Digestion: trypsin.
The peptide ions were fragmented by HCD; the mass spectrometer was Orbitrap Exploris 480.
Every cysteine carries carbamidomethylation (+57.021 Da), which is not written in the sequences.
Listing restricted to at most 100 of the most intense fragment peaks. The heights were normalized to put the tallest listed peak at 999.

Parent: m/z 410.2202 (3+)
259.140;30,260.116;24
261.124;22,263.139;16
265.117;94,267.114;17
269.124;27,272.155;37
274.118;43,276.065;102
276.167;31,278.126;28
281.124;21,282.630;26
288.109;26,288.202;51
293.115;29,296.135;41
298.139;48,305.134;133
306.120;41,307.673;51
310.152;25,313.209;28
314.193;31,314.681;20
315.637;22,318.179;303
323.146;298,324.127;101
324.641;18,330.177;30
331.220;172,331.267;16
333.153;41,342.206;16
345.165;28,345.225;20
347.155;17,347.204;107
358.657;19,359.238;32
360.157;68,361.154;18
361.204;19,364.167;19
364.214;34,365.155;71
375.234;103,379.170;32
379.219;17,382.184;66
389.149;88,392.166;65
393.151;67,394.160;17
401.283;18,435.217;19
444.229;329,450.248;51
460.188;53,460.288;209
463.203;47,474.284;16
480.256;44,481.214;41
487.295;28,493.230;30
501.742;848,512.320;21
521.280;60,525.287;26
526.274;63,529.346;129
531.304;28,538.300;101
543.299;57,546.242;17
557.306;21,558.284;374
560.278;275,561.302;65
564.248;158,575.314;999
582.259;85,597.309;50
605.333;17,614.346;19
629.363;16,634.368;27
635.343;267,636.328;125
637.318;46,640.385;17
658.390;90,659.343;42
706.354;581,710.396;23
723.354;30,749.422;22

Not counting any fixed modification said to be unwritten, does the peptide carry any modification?
No.

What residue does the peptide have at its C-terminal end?
Arginine, R.

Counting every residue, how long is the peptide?
Length: 10 residues.

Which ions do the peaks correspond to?
y2 331.220; y4 543.299; y4^2 272.155; y5^2 307.673; y6^2 364.214; y7^2 444.229; y8^2 501.742; y9^2 558.284; b3 342.206; y2-H2O 313.209; y2-NH3 314.193; y4-H2O 525.287; y4-NH3 526.274; y6-NH3 710.396; y8-NH3^2 493.230; b5-H2O 597.309; int(IDC) 389.149; int(DCLA) 460.188

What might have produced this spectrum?
1. LIDCLAPDRR (99%)